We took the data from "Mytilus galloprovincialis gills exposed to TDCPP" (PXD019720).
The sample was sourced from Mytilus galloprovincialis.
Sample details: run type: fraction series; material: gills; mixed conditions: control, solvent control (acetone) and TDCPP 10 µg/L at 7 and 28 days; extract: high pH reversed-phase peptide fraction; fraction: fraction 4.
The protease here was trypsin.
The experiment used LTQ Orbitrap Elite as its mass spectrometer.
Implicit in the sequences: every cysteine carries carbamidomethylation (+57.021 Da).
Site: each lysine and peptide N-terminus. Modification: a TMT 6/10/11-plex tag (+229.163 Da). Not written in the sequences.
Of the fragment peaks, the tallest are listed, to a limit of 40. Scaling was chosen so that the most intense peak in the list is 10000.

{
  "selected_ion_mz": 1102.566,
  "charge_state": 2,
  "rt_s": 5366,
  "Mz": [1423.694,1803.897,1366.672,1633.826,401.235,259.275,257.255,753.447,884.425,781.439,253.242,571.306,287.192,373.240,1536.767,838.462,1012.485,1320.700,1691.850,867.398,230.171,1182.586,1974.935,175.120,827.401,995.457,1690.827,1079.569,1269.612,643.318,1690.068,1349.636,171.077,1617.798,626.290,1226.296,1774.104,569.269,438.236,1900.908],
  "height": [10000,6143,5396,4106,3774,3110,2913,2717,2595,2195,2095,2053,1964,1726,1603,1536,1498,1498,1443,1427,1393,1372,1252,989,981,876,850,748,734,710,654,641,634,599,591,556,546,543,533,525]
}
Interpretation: GNP(ox)GPIGPSGIQGPSGPQGER
Estimated probability: 75%
Lower-ranked matches: something unlisted [25%]
Ion assignments: 171.08 [int P(ox)G], 175.12 [y1+], 230.17 [intact tag], 287.19 [b1+], 373.24 [a2+], 401.24 [b2+], 438.24 [int P(ox)GPIG], 569.27 [y5-NH3+], 571.31 [b4+], 626.29 [y6-NH3+], 643.32 [y6+], 753.45 [a6+], 781.44 [b6+], 827.40 [y8+], 838.46 [b7+], 867.40 [y9-NH3+], 884.43 [y9+], 995.46 [y10-NH3+], 1012.49 [y10+], 1079.57 [b10+], 1182.59 [y12+], 1269.61 [y13+], 1320.70 [b12+], 1349.64 [y14-NH3+], 1366.67 [y14+], 1423.69 [y15+], 1536.77 [y16+], 1633.83 [y17+], 1803.90 [y19+], 1900.91 [y20-NH3+]